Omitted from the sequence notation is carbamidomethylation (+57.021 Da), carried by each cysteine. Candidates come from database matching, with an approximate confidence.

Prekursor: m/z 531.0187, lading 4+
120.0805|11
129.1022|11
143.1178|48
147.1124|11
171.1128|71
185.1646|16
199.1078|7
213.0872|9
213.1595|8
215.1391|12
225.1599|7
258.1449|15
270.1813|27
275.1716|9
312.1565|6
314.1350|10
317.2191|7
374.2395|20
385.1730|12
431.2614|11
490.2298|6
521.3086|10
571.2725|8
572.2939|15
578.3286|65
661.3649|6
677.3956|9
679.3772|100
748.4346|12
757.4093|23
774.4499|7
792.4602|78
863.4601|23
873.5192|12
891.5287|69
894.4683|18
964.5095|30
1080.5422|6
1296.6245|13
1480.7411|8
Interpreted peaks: 572.2939 -> y4 | 757.4093 -> y6 +GK | 894.4683 -> y7 +H | 1080.5422 -> y8 +W | 1296.6245 -> y10 +TD | 1480.7411 -> y12 +AI | 312.1565 -> b3-H2O | 215.1391 -> a2
Top candidate: EISPDVAITDWHGKPWNR
Reliability: 0.90
Next best: none
Modifications: none; Formula: C96H141N27O28; Monoisotopic mass: 2120.0439 Da; Mass error: +0.8 ppm; Stretches of unproven order: E1-V6, A7-I8, T9-D10, G13-K14, P15-R18

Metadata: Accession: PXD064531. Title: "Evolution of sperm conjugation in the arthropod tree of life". The study traces how sperm conjugation evolved across arthropods and uses comparative proteomics of spermatostyles (sperm conjugate structures) from true bugs to test for molecular convergence with beetles. Spermatostyles pooled from several males were prepared in two replicate samples per species, each split into four gel slices. Digestion enzyme: trypsin. Run on Orbitrap Fusion Lumos.